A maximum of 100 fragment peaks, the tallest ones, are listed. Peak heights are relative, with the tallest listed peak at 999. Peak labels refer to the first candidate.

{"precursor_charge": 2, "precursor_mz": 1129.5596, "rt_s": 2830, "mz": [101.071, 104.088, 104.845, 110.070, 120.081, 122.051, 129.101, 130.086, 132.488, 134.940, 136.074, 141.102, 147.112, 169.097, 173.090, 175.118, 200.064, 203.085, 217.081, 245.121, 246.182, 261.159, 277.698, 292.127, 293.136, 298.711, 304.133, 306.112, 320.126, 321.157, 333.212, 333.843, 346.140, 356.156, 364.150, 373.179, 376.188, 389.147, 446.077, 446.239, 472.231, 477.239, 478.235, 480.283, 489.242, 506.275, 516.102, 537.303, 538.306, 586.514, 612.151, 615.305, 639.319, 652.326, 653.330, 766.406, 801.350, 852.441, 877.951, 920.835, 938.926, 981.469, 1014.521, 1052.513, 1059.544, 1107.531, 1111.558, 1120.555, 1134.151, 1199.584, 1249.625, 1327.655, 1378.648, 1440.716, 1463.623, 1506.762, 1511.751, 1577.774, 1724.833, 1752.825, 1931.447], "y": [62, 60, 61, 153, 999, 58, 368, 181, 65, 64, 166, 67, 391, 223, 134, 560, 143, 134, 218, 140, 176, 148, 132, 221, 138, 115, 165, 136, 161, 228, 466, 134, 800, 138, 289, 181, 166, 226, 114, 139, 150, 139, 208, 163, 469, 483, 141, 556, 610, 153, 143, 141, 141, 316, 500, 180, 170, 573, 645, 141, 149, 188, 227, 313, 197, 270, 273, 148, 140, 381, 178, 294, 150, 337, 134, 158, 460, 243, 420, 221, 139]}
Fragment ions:
y1+: 175.118
y4+: 506.275
y5+: 653.330
y8+: 852.441
y9+: 981.469
y10+: 1052.513
y11+: 1199.584
y12+: 1327.655
y13+: 1440.716
y14+: 1511.751
y16++: 877.951
b2+: 203.085
b3+: 304.133
b10+: 1059.544
b12++: 639.319
b17+: 1752.825
y2-NH3+: 321.157
y4-NH3+: 489.242
b8-NH3+: 801.350
a17+: 1724.833
precursor-H2O++: 1120.555
Imm-Q: 101.071
Imm-F: 120.081
Imm-Y: 136.074
Candidates, best first:
- MATAESRALQFAEGAAFPAYR (confidence 99%)
Modified residues: none; Bonds covered: 13 of 20; Residues the ladder does not order: M1-A2, A4-E5, S6-R7, G14-A16, P18-Y20

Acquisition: Fragmentation type: HCD. Origin: chemical peptide synthesis.